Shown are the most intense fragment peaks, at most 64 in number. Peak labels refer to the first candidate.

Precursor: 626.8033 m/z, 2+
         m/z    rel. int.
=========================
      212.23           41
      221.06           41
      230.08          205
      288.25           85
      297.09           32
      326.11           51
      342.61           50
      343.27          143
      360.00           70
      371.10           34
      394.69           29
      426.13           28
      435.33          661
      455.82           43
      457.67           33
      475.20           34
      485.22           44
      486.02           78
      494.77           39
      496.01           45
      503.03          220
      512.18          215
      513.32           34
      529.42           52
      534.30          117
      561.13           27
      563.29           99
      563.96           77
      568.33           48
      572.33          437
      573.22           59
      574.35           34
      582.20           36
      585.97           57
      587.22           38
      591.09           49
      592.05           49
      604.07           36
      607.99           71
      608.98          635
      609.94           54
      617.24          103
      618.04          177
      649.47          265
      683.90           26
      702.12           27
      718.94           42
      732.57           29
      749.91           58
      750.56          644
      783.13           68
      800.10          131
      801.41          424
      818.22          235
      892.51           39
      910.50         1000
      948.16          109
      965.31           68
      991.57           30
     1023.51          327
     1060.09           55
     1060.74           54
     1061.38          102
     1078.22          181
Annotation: 288.25 = y_2; 435.33 = y_3; 534.30 = y_4; 649.47 = y_5; 750.56 = y_6; 910.50 = y_7; 455.82 = y_7^2; 1023.51 = y_8; 512.18 = y_8^2; 230.08 = b_2; 343.27 = b_3; 503.03 = b_4; 818.22 = b_7; 965.31 = b_8; 732.57 = y_6-H2O; 892.51 = y_7-H2O; 212.23 = b_2-H2O; 326.11 = b_3-NH3; 485.22 = b_4-H2O; 801.41 = b_7-NH3; 1061.38 = b_9-NH3; 475.20 = a_4; 618.04 = prec-H2O^2
Potential peptides:
#1 DNLC[Carbamidomethyl]TDVFLR: 99%
Chemical formula: C53H85N15O18S
Error: +0.2 ppm
Intensity explained: 61%
Backbone bonds with an ion: 7 of 9
Source protein: La domain containing protein, expressed (LOC_Os03g64190, Q7Y1E1)
Location: 250-259
Measured neutral mass: 1251.592 Da

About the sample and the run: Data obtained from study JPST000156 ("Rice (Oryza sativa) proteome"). Derived from Oryza sativa. Sample conditions: material: undifferentiated cultured cells; extract: tryptic digest; fraction: IEF fraction 1. The protease here was trypsin. MS used: LTQ Orbitrap. Fragment m/z values are accurate only to about 0.5.